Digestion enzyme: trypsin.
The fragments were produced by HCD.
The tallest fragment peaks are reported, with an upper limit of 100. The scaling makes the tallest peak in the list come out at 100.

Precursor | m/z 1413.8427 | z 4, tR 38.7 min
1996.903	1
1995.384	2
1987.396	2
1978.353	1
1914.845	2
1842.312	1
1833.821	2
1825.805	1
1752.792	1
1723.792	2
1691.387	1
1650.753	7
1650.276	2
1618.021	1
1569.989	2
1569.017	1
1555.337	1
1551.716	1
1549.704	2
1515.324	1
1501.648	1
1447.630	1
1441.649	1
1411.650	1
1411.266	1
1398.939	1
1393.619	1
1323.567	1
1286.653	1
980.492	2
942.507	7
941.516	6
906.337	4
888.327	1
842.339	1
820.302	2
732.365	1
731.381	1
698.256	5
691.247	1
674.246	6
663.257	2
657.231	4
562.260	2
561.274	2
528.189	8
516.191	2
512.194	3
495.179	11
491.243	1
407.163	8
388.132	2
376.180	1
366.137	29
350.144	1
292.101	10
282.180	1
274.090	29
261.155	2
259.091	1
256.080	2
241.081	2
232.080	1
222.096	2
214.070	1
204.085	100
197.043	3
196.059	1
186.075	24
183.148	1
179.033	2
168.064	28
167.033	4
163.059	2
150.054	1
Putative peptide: no confident match